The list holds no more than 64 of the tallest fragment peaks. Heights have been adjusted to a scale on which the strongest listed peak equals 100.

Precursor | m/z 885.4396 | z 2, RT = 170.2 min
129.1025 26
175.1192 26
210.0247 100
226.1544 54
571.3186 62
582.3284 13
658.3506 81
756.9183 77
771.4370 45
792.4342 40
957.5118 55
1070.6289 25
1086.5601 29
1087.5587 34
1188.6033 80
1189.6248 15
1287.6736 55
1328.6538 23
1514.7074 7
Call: GVVDANQEWLSPDALR
Match probability: 0.90
Elemental formula: C77H120N22O26
Mass error: -5.5 ppm
Backbone bonds with an ion: 8 of 15
Protein: Arsenic resistance transcriptional regulator ArsR1 (arsR1, Q88LK1)
Residues: 98-113
Precursor neutral mass: 1768.865 Da
Order not fixed by the main ion series: G1-V3, D4-A5, N6-Q7, P12-L15
Explained peaks: 129.1025: a2, 175.1192: y1, 571.3186: y5, 658.3506: y6, 771.4370: y7, 957.5118: y8, 1086.5601: y9, 1087.5587: y9 isotope, 1328.6538: y11, 1514.7074: y13

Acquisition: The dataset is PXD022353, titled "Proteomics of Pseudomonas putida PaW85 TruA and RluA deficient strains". The sample derives from Pseudomonas putida KT2440. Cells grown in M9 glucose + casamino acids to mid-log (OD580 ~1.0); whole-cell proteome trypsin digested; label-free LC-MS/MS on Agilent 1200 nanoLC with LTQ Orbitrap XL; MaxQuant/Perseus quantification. Experimental condition: strain: PaW85 (KT2440 isogenic); material: whole cells; genotype: truA deletion; medium: M9 glucose + casamino acids; time: mid-log phase. Digest: trypsin. Instrument | LTQ Orbitrap XL.